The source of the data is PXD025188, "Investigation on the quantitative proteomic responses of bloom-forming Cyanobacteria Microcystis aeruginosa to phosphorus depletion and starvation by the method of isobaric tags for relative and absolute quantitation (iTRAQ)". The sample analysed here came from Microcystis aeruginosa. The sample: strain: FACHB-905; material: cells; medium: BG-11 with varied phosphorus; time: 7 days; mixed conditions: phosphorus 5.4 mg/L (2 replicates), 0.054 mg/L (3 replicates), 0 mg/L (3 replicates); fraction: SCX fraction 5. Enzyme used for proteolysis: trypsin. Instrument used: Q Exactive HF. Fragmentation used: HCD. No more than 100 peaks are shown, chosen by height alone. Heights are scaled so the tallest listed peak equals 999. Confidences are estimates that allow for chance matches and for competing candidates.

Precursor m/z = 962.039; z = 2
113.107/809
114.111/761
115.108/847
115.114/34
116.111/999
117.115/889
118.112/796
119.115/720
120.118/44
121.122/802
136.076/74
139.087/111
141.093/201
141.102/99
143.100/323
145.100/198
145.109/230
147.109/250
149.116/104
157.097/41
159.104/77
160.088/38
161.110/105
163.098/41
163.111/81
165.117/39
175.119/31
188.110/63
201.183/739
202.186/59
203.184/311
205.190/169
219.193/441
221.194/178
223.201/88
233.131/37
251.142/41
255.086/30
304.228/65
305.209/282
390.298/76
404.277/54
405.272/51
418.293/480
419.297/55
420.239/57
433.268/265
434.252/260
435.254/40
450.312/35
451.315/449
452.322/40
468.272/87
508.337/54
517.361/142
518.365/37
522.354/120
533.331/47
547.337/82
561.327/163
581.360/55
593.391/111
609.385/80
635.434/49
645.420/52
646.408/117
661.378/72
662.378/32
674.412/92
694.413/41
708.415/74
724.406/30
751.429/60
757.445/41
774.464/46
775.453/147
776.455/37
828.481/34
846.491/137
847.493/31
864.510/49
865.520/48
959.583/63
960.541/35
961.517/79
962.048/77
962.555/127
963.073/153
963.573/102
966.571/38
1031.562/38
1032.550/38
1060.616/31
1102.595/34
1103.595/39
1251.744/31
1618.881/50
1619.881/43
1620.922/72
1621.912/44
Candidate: (+304.21)-IVGAYYDLDTGK(+304.21), 0.99
Monoisotopic mass: 1922.0611 Da | Intensity explained: 52% | From protein: carbonic anhydrase (ecaB, B0JV01) | Residues: 226-237 | Organism: Microcystis aeruginosa | Order taken from the database: G3-A4, Y5-L8
Labelled peaks:
ion	m/z
reporter	113.107
reporter	114.111
reporter	115.108
reporter	115.114
reporter	116.111
reporter	117.115
reporter	118.112
reporter	119.115
reporter	120.118
reporter	121.122
Imm-Y	136.076
tag ion	305.209
a1	390.298
b1	418.293
b1 13C	419.297
y1	451.315
y1 13C	452.322
y2	508.337
b2	517.361
b2 13C	518.365
y3	609.385
b4	645.420
y4	724.406